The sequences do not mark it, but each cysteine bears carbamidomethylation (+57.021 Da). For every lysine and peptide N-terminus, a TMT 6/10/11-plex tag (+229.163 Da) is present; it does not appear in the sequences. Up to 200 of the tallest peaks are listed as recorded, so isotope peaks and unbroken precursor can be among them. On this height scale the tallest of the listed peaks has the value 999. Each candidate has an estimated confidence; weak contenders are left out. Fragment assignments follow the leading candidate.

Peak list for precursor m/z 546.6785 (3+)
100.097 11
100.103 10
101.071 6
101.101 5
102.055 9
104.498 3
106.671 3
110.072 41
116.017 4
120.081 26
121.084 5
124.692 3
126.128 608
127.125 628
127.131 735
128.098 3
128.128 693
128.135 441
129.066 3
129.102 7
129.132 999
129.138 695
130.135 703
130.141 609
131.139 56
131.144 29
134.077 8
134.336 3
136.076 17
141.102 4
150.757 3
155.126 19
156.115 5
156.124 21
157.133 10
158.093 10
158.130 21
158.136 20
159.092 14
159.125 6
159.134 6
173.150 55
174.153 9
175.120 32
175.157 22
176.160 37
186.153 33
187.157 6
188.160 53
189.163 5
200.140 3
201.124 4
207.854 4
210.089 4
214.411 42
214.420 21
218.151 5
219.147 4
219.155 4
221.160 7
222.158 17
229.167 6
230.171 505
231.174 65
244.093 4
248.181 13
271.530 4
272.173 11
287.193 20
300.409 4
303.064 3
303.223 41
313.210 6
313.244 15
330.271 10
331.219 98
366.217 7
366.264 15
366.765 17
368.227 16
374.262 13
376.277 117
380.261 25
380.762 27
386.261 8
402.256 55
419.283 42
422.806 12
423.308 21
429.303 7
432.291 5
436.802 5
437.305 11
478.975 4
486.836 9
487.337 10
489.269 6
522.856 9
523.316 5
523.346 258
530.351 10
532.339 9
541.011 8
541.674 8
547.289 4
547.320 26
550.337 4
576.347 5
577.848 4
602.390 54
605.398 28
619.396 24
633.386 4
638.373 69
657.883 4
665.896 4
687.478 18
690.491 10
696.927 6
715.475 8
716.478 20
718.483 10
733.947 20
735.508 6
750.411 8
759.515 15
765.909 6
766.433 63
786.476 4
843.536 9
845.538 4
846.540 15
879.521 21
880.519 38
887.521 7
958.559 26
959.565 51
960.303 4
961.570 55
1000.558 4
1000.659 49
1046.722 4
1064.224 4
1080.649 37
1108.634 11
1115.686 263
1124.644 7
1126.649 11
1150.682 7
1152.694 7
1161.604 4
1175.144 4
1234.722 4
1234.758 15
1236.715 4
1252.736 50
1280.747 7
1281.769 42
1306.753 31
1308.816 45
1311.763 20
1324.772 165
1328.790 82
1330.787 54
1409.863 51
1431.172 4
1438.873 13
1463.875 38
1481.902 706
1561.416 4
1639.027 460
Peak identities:
376.28 → y1 +K
523.35 → y2 +F
638.37 → y3 +D
766.43 → y4 +Q
879.52 → y5 +L
331.22 → b1 +T
402.26 → b2 +A
759.52 → b3 +K
380.26 → b3^2
436.80 → b4^2 +L
1000.66 → b5 +Q
1115.69 → b6 +D
303.22 → a1
374.26 → a2
101.07 → immonium Q
120.08 → immonium F
230.17 → whole tag
126.13 → reporter ion
127.13 → reporter ion
127.13 → reporter ion
128.13 → reporter ion
128.14 → reporter ion
129.13 → reporter ion
129.14 → reporter ion
130.14 → reporter ion
130.14 → reporter ion
131.14 → reporter ion
131.14 → reporter ion
121.08 → immonium F+i
231.17 → whole tag+i
What it could be:
1) TAKLQDFK	confident, 99%
PTMs: only the fixed ones | Molecular formula: C67[13C]12H131N14[15N]3O19 | Precursor error: +1.0 ppm | Share of listed intensity explained: 70% | Bonds covered: 7 of 7 | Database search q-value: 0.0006 | Protein: Serine hydroxymethyltransferase, mitochondrial (SHMT2, P34897) | Taxon: Homo sapiens

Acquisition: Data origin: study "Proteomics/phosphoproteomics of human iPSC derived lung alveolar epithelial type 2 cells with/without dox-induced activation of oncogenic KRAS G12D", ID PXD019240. Species: Homo sapiens. Sample details: strain: iPSC line with NKX2-1 GFP and SFTPC tdTomato reporters; material: iPSC-derived alveolar epithelial type 2 cells; genotype: doxycycline-inducible KRAS G12D in AAVS1; extract: whole proteome; tmt mix: doxycycline vs vehicle. The peptides result from digestion with trypsin. The instrument used was Q Exactive HF-X. These are deconvoluted peaks, so an ion of higher charge, the precursor included, can appear at its 1+ m/z.